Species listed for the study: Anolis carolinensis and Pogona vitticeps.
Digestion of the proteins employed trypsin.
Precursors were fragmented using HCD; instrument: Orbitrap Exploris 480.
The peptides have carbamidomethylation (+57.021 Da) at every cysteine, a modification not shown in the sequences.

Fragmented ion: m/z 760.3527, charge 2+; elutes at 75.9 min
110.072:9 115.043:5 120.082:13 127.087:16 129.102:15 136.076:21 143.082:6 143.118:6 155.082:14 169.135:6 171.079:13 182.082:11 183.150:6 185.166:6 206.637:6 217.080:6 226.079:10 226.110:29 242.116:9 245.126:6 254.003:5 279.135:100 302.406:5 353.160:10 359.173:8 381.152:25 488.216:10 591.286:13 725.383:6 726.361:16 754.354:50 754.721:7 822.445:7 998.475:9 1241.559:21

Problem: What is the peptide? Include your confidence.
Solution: DAGHPLYPFNEPY (prob. 99%)

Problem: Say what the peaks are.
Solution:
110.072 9 imm. H
115.043 5 n/a
120.082 13 imm. F
127.087 16 n/a
129.102 15 n/a
136.076 21 imm. Y
143.082 6 n/a
143.118 6 n/a
155.082 14 n/a
169.135 6 n/a
171.079 13 n/a
182.082 11 y1
183.150 6 n/a
185.166 6 n/a
206.637 6 n/a
217.080 6 n/a
226.079 10 b3-H2O
226.110 29 n/a
242.116 9 n/a
245.126 6 n/a
254.003 5 n/a
279.135 100 y2
302.406 5 n/a
353.160 10 a4
359.173 8 int(PFN)
381.152 25 b4
488.216 10 int(PFNE)
591.286 13 b6
725.383 6 n/a
726.361 16 a7
754.354 50 b7
754.721 7 n/a
822.445 7 n/a
998.475 9 b9
1241.559 21 b11

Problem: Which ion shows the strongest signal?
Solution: The peak at m/z 279.135 comes from y2, that is, the last 2 residues (PY), charge 1+.

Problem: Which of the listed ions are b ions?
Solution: b4, b6, b7, b9 and b11.